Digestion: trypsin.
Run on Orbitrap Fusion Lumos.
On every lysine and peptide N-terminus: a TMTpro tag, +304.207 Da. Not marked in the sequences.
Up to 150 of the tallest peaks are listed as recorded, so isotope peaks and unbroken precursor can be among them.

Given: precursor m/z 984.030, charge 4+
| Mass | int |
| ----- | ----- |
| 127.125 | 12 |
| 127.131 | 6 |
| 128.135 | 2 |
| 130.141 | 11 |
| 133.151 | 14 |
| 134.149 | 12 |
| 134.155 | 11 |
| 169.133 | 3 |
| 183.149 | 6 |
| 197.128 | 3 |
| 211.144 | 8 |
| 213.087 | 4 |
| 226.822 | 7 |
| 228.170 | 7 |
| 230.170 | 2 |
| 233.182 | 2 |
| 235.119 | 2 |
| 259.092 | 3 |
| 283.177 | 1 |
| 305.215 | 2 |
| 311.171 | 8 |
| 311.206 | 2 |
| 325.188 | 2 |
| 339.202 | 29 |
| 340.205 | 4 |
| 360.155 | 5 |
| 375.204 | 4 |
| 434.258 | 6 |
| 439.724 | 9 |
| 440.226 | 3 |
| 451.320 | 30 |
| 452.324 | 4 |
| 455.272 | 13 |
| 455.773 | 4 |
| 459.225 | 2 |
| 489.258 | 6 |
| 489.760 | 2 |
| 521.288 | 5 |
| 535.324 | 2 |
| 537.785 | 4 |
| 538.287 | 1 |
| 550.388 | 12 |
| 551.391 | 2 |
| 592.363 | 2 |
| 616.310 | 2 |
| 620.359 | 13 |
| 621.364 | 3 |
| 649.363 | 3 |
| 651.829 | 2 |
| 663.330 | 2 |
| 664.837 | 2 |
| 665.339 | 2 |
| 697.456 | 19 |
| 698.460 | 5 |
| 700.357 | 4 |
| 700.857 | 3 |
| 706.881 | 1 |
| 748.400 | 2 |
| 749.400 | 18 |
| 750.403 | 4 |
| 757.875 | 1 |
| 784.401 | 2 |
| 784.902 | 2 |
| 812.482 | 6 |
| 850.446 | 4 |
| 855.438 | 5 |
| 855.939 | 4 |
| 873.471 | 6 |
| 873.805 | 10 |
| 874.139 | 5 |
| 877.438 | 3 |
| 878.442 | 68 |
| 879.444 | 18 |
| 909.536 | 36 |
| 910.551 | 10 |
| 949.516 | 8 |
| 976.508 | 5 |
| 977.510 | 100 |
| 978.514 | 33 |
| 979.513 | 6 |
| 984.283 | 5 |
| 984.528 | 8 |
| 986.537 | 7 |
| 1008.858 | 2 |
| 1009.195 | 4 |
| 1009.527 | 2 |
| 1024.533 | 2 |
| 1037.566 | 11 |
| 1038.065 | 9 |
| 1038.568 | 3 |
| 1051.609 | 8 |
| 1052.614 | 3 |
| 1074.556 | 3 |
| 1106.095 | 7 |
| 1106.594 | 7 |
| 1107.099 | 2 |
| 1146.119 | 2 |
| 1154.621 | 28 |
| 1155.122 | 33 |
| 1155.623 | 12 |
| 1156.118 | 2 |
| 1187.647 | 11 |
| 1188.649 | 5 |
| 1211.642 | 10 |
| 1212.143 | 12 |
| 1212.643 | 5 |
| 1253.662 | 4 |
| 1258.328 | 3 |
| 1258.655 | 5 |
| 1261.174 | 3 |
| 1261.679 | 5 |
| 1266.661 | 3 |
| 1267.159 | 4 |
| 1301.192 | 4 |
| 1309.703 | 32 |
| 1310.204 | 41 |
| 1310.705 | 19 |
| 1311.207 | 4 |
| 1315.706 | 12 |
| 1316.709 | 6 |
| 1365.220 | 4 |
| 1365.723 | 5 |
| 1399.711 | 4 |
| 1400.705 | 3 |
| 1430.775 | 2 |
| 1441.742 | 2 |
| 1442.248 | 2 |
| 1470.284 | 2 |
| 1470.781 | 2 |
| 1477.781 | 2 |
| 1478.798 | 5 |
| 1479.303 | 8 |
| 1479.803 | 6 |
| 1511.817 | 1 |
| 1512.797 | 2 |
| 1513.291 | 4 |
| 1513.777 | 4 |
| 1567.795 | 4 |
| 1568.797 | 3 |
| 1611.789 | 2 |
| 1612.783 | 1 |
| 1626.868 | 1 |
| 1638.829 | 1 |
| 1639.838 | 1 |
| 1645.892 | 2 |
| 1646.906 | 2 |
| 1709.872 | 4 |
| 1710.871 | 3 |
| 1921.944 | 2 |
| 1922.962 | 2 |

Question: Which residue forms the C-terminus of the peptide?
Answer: That is lysine (K).

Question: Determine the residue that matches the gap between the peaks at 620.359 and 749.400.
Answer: Subtraction gives 129.041, which matches the residue mass of glutamate (E) (129.043).

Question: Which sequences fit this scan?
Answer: ESVEEVPLQPVNPHSANRPPVVSDAAPDFVK, almost certain, 99%

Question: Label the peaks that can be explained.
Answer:
b6 977.51
b5 878.44
y22++ isotope 1310.20
y5 909.54
y19++ isotope 1155.12
b6 isotope 978.51
y22++ 1309.70
y1 451.32
internal PLQ 339.20
y19++ 1154.62
y3 697.46
y22++ 2nd isotope 1310.71
b4 749.40
b5 isotope 879.44
tag reporter 133.15
b3 620.36
y5++ 455.27
tag reporter 134.15
y2 550.39
y20++ isotope 1212.14
y19++ 2nd isotope 1155.62
tag reporter 127.13
b9 1315.71
b8 1187.65
tag reporter 134.16
y17++ 1037.57
tag reporter 130.14
y20++ 1211.64
y22+++ isotope 873.81
y17++ isotope 1038.07
y25++ isotope 1479.30
a6 949.52
y7 1051.61
internal PL 211.14
internal PVN 311.17
y18++ isotope 1106.59
y18++ 1106.10
b6 2nd isotope 979.51
tag reporter 127.13
b9 isotope 1316.71
y4 812.48
internal PL-CO 183.15
y22+++ 873.47
b1 434.26
y25++ 2nd isotope 1479.80
y25++ 1478.80
y20++ 2nd isotope 1212.64
b8 isotope 1188.65
y23-NH3++ isotope 1365.72
y21++ isotope 1261.68
y3 isotope 698.46
y22+++ 2nd isotope 874.14
b2 521.29
internal PDF 360.16
b4 isotope 750.40
y22++ 3rd isotope 1311.21
internal PLQ isotope 340.21
y1 isotope 452.32
y5++ isotope 455.77
a5 850.45
y9 1253.66
internal PD 213.09
y23-NH3++ 1365.22
y22-NH3++ 1301.19
b26+++ isotope 1009.20
b26++ isotope 1513.29
y7 isotope 1052.61
internal EE 259.09
y17++ 2nd isotope 1038.57
internal VP 197.13
b3 isotope 621.36
y21++ 1261.17
internal VP-CO 169.13
b7 1074.56
internal PLQPVN 649.36
internal PH 235.12
b26++ 1512.80
y19++ 3rd isotope 1156.12
b26+++ 1008.86
tag ion 305.22
internal PLQPV 535.32
y25-NH3++ isotope 1470.78
b26+++ 2nd isotope 1009.53
y2 isotope 551.39
a3 592.36
internal PDFV 459.23
y18++ 2nd isotope 1107.10
internal PHSANR 663.33
b24++ isotope 1442.25
y25-NH3++ 1470.28
internal QPV 325.19
tag reporter 128.14
b24++ 1441.74
b11 1511.82